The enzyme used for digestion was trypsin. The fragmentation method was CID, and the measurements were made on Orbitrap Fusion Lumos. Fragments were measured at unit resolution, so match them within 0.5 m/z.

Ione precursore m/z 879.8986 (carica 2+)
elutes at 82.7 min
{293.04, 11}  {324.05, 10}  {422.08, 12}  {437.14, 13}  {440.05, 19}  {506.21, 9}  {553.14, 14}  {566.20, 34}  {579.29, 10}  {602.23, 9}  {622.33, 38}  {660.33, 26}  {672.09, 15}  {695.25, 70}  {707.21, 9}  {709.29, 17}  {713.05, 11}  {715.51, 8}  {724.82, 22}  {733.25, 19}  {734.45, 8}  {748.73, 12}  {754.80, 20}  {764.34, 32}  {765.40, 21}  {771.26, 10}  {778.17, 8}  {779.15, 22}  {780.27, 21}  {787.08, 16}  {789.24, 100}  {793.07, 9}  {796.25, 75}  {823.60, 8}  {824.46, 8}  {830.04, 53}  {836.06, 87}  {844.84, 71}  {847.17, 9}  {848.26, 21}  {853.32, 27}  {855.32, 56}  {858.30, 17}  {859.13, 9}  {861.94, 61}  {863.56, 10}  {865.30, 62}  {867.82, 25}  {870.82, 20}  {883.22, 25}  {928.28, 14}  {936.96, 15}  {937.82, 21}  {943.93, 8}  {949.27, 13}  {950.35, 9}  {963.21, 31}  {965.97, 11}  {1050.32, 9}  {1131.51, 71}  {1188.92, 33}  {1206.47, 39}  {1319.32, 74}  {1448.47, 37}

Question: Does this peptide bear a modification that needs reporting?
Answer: Yes, the following: a TMT 6/10/11-plex tag on the N-terminus.

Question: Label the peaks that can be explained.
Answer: {"440.05": "y3+ +EEY", "553.14": "y4+ +I", "779.15": "y6+ +PE", "963.21": "y8+ +SP", "1050.32": "y9+ +S", "622.33": "b4+", "709.29": "b5+ +S", "796.25": "b6+ +S", "883.22": "b7+ +S", "1206.47": "b10+ +PPE", "1319.32": "b11+ +I", "1448.47": "b12+ +E", "293.04": "y2-H2O+", "858.30": "y7-H2O+", "778.17": "b6-H2O+", "865.30": "b7-H2O+", "422.08": "a2+", "870.82": "precursor-H2O++", "859.13": "y7-H2O+ 13C"}

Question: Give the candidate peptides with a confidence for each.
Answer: (tmt)-GYGDSSSPPEIEEY 99%

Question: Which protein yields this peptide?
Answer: Bifunctional epoxide hydrolase 2 (Ephx2, P34914), residues 293 to 306.

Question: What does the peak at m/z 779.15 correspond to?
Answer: m/z 779.15 is identified as y6+, representing the last 6 residues (PEIEEY), charge 1+.

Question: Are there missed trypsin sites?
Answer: Missed sites: 0.

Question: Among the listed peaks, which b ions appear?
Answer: b4, b5, b6, b7, b10, b11 and b12.